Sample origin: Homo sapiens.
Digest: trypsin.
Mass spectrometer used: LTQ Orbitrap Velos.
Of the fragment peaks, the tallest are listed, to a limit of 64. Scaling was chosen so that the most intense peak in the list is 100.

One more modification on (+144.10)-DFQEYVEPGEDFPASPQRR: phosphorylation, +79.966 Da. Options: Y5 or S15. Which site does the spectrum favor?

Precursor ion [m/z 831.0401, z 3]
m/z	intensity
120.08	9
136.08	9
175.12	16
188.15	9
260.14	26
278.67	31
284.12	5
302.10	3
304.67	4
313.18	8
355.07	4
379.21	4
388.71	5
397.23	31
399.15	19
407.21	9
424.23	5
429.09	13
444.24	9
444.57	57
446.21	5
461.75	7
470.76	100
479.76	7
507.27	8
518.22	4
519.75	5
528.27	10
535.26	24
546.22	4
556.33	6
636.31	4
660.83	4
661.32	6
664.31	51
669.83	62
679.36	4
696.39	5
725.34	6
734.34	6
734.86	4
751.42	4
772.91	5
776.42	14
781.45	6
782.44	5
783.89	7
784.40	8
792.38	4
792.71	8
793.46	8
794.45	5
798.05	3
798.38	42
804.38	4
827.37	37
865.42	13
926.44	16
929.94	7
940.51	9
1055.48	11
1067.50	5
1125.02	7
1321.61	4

The site is S15: (+144.10)-DFQEYVEPGEDFPAS(+79.97)PQRR. The signal assigned to b5 at 827.37, b6 at 926.44 and b7 at 1055.48 is compatible with S15 and not with Y5.

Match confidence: almost certain, 99%
Assigned peaks:
m/z 470.76: y8-H3PO4++
m/z 669.83: y12-H3PO4++
m/z 664.31: b4
m/z 798.38: precursor-H3PO4+++
m/z 827.37: b5
m/z 397.23: y7-H3PO4++
m/z 278.67: y4++
m/z 260.14: b1
m/z 535.26: b3
m/z 399.15: PGED internal
m/z 926.44: b6
m/z 175.12: y1
m/z 865.42: y15-H3PO4++
m/z 1055.48: b7
m/z 528.27: y9-H3PO4++
m/z 940.51: y8-H3PO4
m/z 120.08: Imm-F
m/z 136.08: Imm-Y
m/z 407.21: b2
m/z 784.40: y14-H3PO4++ isotope
m/z 313.18: y5-H3PO4++
m/z 507.27: a3
m/z 783.89: y14-H3PO4++
m/z 929.94: y16-H3PO4++
m/z 556.33: y4
m/z 1067.50: y18-H3PO4++
m/z 519.75: y8++
m/z 696.39: y6-H3PO4
m/z 446.21: y7++
m/z 284.12: EPG internal
m/z 636.31: a4
m/z 546.22: PGEDF internal
m/z 379.21: a2
m/z 302.10: GED internal